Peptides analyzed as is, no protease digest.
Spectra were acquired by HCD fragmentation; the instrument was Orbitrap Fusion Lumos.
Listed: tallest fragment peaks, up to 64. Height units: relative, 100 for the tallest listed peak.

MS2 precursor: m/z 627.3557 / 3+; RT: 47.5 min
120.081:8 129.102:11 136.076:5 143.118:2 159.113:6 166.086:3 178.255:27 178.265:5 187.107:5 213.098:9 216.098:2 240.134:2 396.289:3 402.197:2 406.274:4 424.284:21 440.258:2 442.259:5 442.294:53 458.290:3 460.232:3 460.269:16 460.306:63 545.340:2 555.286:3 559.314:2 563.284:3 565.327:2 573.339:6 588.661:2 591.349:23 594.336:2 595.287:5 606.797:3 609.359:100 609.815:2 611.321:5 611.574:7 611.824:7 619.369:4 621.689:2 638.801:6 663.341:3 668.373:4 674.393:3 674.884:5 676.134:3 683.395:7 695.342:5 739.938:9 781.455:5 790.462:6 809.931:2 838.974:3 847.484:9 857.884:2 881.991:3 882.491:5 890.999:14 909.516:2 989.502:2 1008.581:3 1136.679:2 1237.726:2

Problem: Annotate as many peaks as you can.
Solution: 213.10 [y2], 440.26 [y4], 555.29 [y5], 668.37 [y6], 781.46 [y7], 909.52 [y8], 1008.58 [y9], 1136.68 [y10], 1237.73 [y11], 619.37 [y11 2+], 683.40 [y12 2+], 739.94 [y13 2+], 790.46 [y14 2+], 847.48 [y15 2+], 565.33 [y15 3+], 891.00 [y16 2+], 594.34 [y16 3+], 187.11 [b2], 402.20 [b4], 674.39 [y12-H2O 2+], 674.88 [y12-NH3 2+], 838.97 [y15-NH3 2+], 881.99 [y16-H2O 2+], 882.49 [y16-NH3 2+], 159.11 [a2]

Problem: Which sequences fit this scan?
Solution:
#1 VSNTLQTKVQLLDKVHG (confident, 99%)